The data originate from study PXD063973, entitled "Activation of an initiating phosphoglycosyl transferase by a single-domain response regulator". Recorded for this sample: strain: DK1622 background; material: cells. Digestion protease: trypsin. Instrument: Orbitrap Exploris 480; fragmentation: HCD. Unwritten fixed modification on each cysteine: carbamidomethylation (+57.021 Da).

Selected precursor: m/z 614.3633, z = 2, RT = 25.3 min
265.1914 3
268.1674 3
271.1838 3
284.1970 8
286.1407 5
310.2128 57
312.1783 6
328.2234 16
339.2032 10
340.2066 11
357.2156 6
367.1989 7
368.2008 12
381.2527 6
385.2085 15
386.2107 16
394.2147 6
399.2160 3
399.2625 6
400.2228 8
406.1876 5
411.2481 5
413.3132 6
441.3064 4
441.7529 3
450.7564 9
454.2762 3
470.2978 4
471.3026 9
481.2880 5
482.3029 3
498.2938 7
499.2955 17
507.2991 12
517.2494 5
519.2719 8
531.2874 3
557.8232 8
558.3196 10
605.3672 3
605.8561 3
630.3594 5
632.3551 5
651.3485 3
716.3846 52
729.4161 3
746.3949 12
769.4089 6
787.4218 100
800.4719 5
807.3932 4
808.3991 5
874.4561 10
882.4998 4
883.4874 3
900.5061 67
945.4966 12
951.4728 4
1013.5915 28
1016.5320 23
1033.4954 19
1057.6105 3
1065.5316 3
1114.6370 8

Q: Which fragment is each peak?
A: 312.1783 y2, 411.2481 y3, 558.3196 y4, 716.3846 y6, 787.4218 y7, 394.2147 y7^2, 900.5061 y8, 450.7564 y8^2, 1013.5915 y9, 507.2991 y9^2, 1114.6370 y10, 557.8232 y10^2, 328.2234 b3, 441.3064 b4, 769.4089 y7-H2O, 385.2085 y7-H2O^2, 882.4998 y8-H2O, 883.4874 y8-NH3, 441.7529 y8-H2O^2, 498.2938 y9-H2O^2, 310.2128 b3-H2O, 413.3132 a4, 605.8561 prec-NH3^2, 399.2625 int(TIIA)

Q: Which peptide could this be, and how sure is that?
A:
- ITIIATGFVHR (prob. 99%)

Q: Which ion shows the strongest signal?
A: The m/z 787.4218 peak is y7, meaning the last 7 residues (ATGFVHR), charge 1+.

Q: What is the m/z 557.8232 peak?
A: The signal at m/z 557.8232 is annotated y10^2: the last 10 residues (TIIATGFVHR), charge 2+.